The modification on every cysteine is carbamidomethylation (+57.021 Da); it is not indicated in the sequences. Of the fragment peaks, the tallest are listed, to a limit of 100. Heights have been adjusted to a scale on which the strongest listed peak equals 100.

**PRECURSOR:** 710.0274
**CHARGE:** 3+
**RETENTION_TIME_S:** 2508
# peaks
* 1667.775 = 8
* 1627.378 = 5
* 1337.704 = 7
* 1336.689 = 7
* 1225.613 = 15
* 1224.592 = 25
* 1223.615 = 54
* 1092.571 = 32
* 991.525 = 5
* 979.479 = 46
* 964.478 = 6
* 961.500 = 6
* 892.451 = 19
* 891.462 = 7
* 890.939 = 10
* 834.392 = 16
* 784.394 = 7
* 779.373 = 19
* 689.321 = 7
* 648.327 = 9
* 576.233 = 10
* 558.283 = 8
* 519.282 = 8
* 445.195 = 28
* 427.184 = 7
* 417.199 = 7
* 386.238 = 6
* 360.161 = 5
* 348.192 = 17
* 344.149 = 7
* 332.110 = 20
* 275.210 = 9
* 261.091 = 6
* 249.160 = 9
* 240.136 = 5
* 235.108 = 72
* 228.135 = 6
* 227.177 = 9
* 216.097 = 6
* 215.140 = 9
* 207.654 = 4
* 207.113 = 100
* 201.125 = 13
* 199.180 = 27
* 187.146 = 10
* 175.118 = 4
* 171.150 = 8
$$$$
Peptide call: AYILTDDIMLSLMEDEKK, probability 0.99
Modifications: none; Bond coverage: 12 of 17; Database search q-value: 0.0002; Precursor neutral mass: 2127.060 Da; Order taken from the database: A1-Y2, T5-D7, D15-E16
Ions assigned: 187.146 is internal LT-28, 199.180 is internal IL-28, 201.125 is internal LS, 207.113 is a2, 215.140 is internal LT, 227.177 is internal IL, 235.108 is b2, 261.091 is internal ME, 275.210 is y2, 332.110 is internal TDD, 344.149 is internal DDI, 348.192 is b3, 360.161 is internal DIM, 386.238 is y3-18, 445.195 is internal LTDD, 519.282 is y4, 648.327 is y5, 779.373 is y6, 834.392 is y14^2+, 890.939 is y15^2+, 892.451 is y7, 979.479 is y8, 1092.571 is y9, 1223.615 is y10, 1336.689 is y11, 1337.704 is y11 iso1, 1667.775 is y14

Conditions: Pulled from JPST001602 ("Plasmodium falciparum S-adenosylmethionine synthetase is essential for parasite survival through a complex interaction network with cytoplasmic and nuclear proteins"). The sample: organism: Plasmodium falciparum; strain: NF54; extract: streptavidin pull-down of biotinylated proteins; method: nanoLC-MS/MS Orbitrap Exploris 480 DDA positive mode. Enzymatic digestion was performed using trypsin. Fragment ions were generated by HCD.